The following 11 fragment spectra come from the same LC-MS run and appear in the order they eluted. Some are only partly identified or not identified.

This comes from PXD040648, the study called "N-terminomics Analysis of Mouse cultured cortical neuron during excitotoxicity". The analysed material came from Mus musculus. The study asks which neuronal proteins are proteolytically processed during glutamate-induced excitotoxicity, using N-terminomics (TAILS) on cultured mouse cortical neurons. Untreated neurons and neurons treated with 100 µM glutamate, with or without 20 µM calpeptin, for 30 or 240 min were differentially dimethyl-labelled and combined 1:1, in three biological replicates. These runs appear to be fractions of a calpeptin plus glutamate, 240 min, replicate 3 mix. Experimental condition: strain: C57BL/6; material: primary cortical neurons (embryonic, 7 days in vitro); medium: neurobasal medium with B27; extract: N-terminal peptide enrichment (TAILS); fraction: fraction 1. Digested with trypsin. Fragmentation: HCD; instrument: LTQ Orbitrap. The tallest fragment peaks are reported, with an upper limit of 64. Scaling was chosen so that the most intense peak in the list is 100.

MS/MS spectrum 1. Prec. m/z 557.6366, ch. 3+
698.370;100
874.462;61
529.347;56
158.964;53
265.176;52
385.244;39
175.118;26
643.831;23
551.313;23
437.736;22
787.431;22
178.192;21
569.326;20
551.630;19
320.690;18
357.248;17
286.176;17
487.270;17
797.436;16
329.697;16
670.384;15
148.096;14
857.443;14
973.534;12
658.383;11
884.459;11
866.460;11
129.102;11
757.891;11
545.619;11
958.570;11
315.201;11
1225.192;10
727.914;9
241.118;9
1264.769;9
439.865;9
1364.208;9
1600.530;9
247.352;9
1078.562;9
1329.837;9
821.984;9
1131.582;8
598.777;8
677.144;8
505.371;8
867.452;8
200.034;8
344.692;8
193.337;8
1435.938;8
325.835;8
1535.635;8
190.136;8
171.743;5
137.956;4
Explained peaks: 175.118 y1, 265.176 y4^2+, 286.176 b2, 320.690 y5-18^2+, 329.697 y5^2+, 357.248 a3, 385.244 b3, 437.736 y7^2+, 487.270 y8^2+, 529.347 y4, 551.313 b5-18, 551.630 precursor-18^3+, 569.326 b5, 643.831 y11^2+, 658.383 y5, 698.370 b6, 757.891 y13^2+, 787.431 y6, 797.436 b7, 857.443 y7-17, 866.460 b8-18, 867.452 b8-17, 874.462 y7, 884.459 b8, 973.534 y8
Rank 1: K(+28.03)EVPSEVSEEPTK(+28.03)R
Certainty: 0.85
Lower-ranked matches: none
Neutral mass: 1669.888 Da
Residues whose order the peaks leave open: P4-S5, P11-K13

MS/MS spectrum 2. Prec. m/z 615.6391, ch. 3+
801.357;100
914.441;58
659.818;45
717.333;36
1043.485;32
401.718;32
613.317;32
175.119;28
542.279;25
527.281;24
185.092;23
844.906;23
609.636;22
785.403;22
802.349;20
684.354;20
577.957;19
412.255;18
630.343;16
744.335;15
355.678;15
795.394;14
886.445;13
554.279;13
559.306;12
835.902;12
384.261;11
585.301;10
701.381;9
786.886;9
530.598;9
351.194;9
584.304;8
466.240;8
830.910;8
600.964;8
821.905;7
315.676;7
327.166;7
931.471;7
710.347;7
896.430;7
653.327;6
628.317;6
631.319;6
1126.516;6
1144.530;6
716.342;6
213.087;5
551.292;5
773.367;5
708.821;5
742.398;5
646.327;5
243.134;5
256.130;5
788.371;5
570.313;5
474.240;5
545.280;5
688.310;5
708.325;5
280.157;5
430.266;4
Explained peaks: no assignments
Rank 1: unidentified
Neutral mass: 1843.895 Da

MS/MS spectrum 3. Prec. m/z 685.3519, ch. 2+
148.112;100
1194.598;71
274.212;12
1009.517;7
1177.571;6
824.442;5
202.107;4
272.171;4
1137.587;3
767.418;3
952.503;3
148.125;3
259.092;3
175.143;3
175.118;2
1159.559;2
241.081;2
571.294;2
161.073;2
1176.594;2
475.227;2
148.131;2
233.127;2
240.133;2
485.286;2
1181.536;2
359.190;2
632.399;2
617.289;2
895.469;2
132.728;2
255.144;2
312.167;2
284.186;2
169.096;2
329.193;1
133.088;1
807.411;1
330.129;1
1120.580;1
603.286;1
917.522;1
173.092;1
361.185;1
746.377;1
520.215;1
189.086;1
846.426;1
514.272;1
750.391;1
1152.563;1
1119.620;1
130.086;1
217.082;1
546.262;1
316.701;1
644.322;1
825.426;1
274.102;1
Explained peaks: 148.112 a1, 175.118 y1, 233.127 b2, 255.144 y2-17, 272.171 y2, 312.167 y3-17, 329.193 y3, 361.185 b3, 475.227 b5, 514.272 y5, 546.262 b6, 571.294 y6, 603.286 b7, 750.391 y8-17, 767.418 y8, 807.411 y9-17, 824.442 y9, 895.469 y10, 952.503 y11, 1009.517 y12, 1137.587 y13, 1177.571 b14-18, 1194.598 y14
Rank 1: (+28.03)-FGQGGAGPVGGQGPR
Certainty: 0.90
Lower-ranked matches: none
Neutral mass: 1368.689 Da
Residues whose order the peaks leave open: P8-V9, G11-Q12

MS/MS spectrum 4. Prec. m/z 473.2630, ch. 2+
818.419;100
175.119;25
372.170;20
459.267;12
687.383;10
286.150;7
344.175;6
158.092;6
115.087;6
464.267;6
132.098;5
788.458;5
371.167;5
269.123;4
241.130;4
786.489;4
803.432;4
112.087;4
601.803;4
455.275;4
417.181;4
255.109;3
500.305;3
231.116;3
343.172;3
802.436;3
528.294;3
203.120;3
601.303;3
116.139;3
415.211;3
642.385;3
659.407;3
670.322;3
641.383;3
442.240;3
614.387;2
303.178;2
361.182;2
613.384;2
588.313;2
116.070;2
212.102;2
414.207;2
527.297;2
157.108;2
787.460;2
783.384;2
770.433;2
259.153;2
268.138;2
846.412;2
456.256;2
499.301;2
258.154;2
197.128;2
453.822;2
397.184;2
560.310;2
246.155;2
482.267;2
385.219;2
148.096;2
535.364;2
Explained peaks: 112.087 R-17 immonium, 157.108 y1-18, 158.092 y1-17, 175.119 y1, 203.120 internal-MV-28, 231.116 internal-MV, 246.155 y2, 286.150 y3-17, 303.178 y3, 385.219 y4-17, 417.181 internal-MVEG, 442.240 y5-17, 459.267 y5, 588.313 y6, 687.383 y7, 818.419 y8
Rank 1: (+28.03)-VMVEGVGAR
Certainty: 0.90
Lower-ranked matches: none
Neutral mass: 944.511 Da
Residues whose order the peaks leave open: G5-V6

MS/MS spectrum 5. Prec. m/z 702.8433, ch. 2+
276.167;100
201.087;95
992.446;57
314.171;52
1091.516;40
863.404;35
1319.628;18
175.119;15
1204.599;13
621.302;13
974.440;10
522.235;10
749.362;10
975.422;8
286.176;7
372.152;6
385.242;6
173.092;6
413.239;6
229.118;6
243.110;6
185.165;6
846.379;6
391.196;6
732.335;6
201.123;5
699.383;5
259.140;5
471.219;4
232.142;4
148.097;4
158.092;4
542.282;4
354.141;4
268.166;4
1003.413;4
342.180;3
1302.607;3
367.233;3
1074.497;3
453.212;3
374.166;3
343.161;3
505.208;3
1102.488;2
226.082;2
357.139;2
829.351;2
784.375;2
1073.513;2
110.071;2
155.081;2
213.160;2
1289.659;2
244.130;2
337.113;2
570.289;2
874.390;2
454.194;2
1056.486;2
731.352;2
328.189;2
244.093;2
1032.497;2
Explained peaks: no assignments
Rank 1: unknown
Neutral mass: 1403.672 Da

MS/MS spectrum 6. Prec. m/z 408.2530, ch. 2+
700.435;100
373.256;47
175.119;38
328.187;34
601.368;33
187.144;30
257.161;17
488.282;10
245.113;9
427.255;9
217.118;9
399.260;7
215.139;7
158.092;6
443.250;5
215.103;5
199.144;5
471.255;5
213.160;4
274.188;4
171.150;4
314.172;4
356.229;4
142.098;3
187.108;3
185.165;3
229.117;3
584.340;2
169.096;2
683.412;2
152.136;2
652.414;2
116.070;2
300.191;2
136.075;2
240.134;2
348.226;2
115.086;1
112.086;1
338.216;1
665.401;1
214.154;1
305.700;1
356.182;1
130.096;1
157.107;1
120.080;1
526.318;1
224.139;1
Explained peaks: 112.086 R-17 immonium, 157.107 y1-18, 158.092 y1-17, 175.119 y1, 187.144 a2, 215.139 b2, 314.172 internal-LAE, 399.260 b4, 427.255 internal-LLAE, 471.255 y4-17, 488.282 y4, 584.340 y5-17, 601.368 y5
Rank 1: TLLAELR
Certainty: 0.50
Lower-ranked matches: none
Neutral mass: 814.491 Da

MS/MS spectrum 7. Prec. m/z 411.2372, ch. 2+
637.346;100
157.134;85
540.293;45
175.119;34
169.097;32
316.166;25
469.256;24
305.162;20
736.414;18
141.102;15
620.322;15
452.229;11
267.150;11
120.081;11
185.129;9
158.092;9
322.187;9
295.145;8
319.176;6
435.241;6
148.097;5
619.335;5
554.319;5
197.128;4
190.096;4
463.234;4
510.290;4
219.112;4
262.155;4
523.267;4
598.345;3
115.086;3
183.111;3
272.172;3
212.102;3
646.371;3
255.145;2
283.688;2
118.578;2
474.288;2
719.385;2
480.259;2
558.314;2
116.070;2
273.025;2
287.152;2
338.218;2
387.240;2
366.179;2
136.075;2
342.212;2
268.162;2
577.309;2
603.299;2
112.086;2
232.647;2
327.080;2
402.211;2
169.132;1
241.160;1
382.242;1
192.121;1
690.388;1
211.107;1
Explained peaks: 112.086 R-17 immonium, 120.081 F immonium, 141.102 internal-PA-28, 157.134 a2, 158.092 y1-17, 169.097 internal-PA, 169.132 internal-VP-28, 175.119 y1, 185.129 b2, 197.128 internal-VP, 219.112 internal-AF, 267.150 internal-FF-28, 295.145 internal-FF, 305.162 y2-17, 316.166 internal-PAF, 319.176 y5^2+, 322.187 y2, 366.179 internal-AFF, 452.229 y3-17, 463.234 internal-PAFF, 469.256 y3, 523.267 y4-17, 540.293 y4, 620.322 y5-17, 637.346 y5, 719.385 y6-17, 736.414 y6
Rank 1: (+28.03)-GVPAFFR
Certainty: 0.90
Lower-ranked matches: none
Neutral mass: 820.460 Da
Residues whose order the peaks leave open: none

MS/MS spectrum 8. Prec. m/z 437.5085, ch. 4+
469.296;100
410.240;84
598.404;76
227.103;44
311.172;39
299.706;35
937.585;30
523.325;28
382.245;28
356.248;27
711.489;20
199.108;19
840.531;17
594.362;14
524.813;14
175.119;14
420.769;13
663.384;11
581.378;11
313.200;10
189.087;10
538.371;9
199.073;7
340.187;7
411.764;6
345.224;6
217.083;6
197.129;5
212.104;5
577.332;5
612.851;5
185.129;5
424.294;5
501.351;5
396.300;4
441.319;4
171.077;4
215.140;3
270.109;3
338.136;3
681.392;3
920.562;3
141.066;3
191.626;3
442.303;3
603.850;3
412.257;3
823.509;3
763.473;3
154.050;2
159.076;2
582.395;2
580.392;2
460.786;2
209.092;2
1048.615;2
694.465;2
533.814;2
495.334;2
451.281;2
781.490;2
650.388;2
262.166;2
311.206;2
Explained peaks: 141.066 internal-AS-18, 159.076 internal-AS, 175.119 y1, 185.129 internal-LA, 189.087 internal-SE-28, 197.129 b2, 199.073 internal-SE-18, 199.108 internal-EP-28, 209.092 internal-EP-18, 212.104 internal-PN, 217.083 internal-SE, 227.103 internal-EP, 299.706 y5^2+, 311.172 b3, 311.206 internal-PK(+28.03)G, 313.200 y8^3+, 340.187 internal-PEI, 345.224 y3, 356.248 y6^2+, 382.245 a4, 410.240 b4, 411.764 y7-18^2+, 412.257 y7-17^2+, 420.769 y7^2+, 424.294 internal-IPK(+28.03)G, 460.786 y8-17^2+, 469.296 y8^2+, 501.351 y4, 523.325 b5, 524.813 y9-18^2+, 533.814 y9^2+, 577.332 y10^2+, 581.378 y5-17, 594.362 b6, 598.404 y5, 603.850 y11-18^2+, 612.851 y11^2+, 650.388 internal-PEIPK(+28.03)G, 663.384 b7-18, 681.392 b7, 694.465 y6-17, 711.489 y6, 823.509 y7-17, 840.531 y7, 920.562 y8-17, 937.585 y8, 1048.615 y9-18
Rank 1: (+28.03)-APNVLASEPEIPK(+28.03)GIR
Certainty: 0.90
Lower-ranked matches: none
Neutral mass: 1746.005 Da
Residues whose order the peaks leave open: A1-P2, G14-I15

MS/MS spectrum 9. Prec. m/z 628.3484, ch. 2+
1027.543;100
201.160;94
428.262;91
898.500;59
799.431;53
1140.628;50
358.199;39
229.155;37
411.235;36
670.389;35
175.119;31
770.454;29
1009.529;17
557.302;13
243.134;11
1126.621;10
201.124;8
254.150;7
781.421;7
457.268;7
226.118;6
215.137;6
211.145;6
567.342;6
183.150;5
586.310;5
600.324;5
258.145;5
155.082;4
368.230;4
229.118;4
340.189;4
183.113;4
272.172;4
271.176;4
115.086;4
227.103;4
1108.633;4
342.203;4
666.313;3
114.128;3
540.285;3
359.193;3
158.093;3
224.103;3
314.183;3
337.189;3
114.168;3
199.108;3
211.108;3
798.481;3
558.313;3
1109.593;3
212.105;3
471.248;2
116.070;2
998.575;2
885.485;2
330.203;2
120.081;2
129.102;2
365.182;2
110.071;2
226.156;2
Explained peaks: no assignments
Rank 1: unidentified
Neutral mass: 1254.682 Da

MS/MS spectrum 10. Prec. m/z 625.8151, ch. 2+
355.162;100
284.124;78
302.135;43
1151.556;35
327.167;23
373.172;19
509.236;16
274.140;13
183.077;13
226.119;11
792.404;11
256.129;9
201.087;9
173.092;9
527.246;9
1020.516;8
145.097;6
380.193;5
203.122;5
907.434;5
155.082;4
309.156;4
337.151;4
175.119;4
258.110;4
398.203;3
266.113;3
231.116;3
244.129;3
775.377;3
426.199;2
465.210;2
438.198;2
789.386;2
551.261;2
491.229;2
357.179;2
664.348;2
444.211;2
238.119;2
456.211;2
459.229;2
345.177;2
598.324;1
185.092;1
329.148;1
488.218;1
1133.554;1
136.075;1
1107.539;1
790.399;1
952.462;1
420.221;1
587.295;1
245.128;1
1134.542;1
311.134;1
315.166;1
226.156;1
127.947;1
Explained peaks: 175.119 y1, 203.122 a2, 231.116 b2, 245.128 y2-17, 420.221 y4, 459.229 b4, 551.261 y5, 664.348 y6, 775.377 y7-17, 792.404 y7, 907.434 y8, 1020.516 y9, 1133.554 y10-18, 1151.556 y10
Rank 1: (+28.03)-AMLDQLMGTSR
Certainty: 0.90
Lower-ranked matches: none
Neutral mass: 1249.616 Da
Residues whose order the peaks leave open: G8-S10

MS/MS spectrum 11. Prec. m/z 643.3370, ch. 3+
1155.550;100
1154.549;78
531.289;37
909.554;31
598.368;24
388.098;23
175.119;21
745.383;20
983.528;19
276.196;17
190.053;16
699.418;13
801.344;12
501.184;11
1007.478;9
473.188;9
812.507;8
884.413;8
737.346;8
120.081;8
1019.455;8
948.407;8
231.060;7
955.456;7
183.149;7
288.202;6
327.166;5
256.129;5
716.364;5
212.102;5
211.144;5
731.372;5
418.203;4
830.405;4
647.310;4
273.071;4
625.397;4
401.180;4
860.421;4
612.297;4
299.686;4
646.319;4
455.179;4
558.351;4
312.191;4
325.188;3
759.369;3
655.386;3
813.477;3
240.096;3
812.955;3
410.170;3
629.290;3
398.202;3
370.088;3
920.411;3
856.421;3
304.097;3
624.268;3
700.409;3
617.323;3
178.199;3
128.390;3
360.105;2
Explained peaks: 120.081 F immonium, 175.119 y1, 299.686 y5^2+, 312.191 internal-PLT, 325.188 internal-PNI, 401.180 b6^2+, 598.368 y5, 699.418 y6, 737.346 b6-64, 801.344 b6, 812.507 y7, 884.413 b7-64, 909.554 y8, 948.407 b7, 955.456 b8-64, 1019.455 b8
Rank 1: M(+15.99)NPEK(+70.04)DFAPLTPNIVR
Certainty: 0.35
Lower-ranked matches: none
Neutral mass: 1926.989 Da